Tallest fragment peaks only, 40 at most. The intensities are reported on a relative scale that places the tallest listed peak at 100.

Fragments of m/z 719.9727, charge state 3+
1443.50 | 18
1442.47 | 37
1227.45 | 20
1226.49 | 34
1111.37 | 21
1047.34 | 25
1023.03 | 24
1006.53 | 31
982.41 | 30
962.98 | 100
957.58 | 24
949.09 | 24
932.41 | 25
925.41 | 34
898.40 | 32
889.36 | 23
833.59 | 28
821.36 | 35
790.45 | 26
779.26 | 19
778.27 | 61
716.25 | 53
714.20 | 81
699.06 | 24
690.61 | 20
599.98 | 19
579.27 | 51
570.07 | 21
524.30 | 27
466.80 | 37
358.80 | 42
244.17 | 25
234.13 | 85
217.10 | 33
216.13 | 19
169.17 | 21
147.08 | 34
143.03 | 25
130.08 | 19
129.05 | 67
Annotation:
147.08	y1 +K
234.13	y2 +S
579.27	y5 +SEE
716.25	y6 +H
358.80	y6²⁺
932.41	y8 +SE
466.80	y8²⁺
1047.34	y9 +D
524.30	y9²⁺
690.61	y12²⁺ +FGE
957.58	y16²⁺
1023.03	y17²⁺ +M
778.27	b6
925.41	b7 +F
982.41	b8 +G
1111.37	b9 +E
1226.49	b10 +D
1442.47	b12 +SE
790.45	b13²⁺ +H
833.59	b14²⁺ +S
898.40	b15²⁺ +E
962.98	b16²⁺ +E
1006.53	b17²⁺ +S
129.05	y1-H2O
216.13	y2-H2O
889.36	b15-H2O²⁺
217.10	a2
714.20	prec-H2O³⁺
779.26	b6+i
1227.45	b10+i
1443.50	b12+i
Best hit: LMDRFDFGEDSEHSEESK
Certainty: secure
Also possible: none in contention
Modifications: none | Error: +0.3 ppm | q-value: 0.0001 | Source protein: SR-related and CTD-associated factor 8 (Scaf8, Q6DID3) | Location: 263-280 | Neutral mass: 2156.896 Da | Residues whose order the peaks leave open: D3-D6, S11-E12

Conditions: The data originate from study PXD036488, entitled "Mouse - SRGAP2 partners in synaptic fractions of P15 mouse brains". The material is from Mus musculus. Sample conditions: strain: Swiss; material: brain synaptic membrane fraction; time: postnatal day 15; extract: co-immunoprecipitation, on-bead tryptic digest. Protease: trypsin. Run on Orbitrap Fusion, fragmented with HCD. Fragment m/z values are accurate only to about 0.5.